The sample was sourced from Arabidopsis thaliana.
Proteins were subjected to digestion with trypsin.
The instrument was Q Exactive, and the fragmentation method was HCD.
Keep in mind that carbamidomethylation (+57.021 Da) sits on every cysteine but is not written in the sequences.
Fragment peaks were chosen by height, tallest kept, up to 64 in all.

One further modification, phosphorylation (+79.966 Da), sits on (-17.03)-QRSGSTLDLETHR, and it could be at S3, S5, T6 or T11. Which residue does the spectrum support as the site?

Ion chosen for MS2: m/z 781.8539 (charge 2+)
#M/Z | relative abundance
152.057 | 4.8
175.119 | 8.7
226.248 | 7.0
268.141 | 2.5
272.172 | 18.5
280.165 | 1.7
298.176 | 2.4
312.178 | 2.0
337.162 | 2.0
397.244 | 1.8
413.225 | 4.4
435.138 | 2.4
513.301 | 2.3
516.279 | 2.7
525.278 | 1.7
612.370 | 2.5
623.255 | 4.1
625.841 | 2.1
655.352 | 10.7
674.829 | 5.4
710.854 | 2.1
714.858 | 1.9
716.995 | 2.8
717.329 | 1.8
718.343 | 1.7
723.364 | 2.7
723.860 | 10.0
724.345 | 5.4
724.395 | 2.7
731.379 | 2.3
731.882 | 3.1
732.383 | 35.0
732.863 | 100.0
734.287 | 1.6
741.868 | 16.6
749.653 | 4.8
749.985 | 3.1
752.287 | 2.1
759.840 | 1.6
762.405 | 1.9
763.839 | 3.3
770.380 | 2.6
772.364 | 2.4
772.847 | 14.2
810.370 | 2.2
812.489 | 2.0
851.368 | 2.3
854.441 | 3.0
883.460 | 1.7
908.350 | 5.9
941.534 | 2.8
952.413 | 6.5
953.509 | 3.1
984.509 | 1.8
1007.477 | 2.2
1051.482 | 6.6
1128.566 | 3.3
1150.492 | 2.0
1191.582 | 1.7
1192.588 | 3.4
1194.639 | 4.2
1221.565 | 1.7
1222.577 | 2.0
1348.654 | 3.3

With the modification on S3 there is a fit to b3 at 435.138 and y10 at 1128.566; with it on S5 there is not. A fit to b3 at 435.138, y8 at 984.509 and y10 at 1128.566 is obtained with S3 and not with T6. Agreement with y3 at 413.225, y5 at 655.352 and b8 at 908.350 is found for S3 but not for T11. The residue carrying it is S3: (-17.03)-QRS(+79.97)GSTLDLETHR.

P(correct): 99%
Assignments: 175.12 -> y1 | 312.18 -> y2 | 413.23 -> y3 | 655.35 -> y5 | 770.38 -> y6 | 883.46 -> y7 | 984.51 -> y8 | 1128.57 -> y10 | 268.14 -> b2 | 435.14 -> b3 | 908.35 -> b8 | 717.33 -> y12-H2O^2+ | 337.16 -> b3-H3PO4 | 810.37 -> b8-H3PO4 | 732.86 -> parent-H3PO4^2+ | 772.85 -> parent-H2O^2+